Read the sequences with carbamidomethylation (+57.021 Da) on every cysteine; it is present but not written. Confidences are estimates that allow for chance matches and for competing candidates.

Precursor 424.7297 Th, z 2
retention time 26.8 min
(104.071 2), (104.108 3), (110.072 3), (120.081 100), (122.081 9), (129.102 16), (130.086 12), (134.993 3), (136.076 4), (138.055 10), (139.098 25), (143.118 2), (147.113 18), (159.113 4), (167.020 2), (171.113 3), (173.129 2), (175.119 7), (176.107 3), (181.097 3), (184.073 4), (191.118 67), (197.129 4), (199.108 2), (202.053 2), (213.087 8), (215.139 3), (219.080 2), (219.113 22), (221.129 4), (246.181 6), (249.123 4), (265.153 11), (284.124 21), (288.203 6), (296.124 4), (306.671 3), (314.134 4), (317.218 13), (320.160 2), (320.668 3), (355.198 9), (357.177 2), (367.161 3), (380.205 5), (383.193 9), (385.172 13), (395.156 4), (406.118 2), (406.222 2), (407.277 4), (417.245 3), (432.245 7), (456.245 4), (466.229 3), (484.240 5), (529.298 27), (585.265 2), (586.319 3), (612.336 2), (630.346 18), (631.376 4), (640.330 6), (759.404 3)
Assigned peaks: 120.081: imm(F); 191.118: a2; 529.298: y5; 219.113: b2; 284.124: internal-PDA; 630.346: y6; 147.113: y1; 129.102: y1-18; 385.172: internal-TPDA; 317.218: y3; 130.086: y1-17; 265.153: y5^2; 383.193: internal-PDAV; 213.087: internal-PD; 432.245: y4; 246.181: y2; 380.205: y7-18^2; 249.123: internal-FT; 314.134: internal-TPD; 296.124: internal-TPD-18; 221.129: internal-FT-28; 171.113: internal-AV; 181.097: internal-TP-18; 306.671: y6-18^2; 759.404: y7-18; 320.160: b3; 585.265: b6-18; 143.118: internal-AV-28; 612.336: y6-18; 199.108: internal-TP
Candidate: AFTPDAVK (prob. 99%)
Elemental formula: C39H61N9O12
Precursor mass error: +1.0 ppm
Bond coverage: 6 of 7
Residues whose order the peaks leave open: A1-F2

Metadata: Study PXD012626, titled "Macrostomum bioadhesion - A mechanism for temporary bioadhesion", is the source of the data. organism=Macrostomum lignano. Experimental condition: strain: DV1. The sample was digested using trypsin. Fragmentation: HCD; instrument: Q Exactive.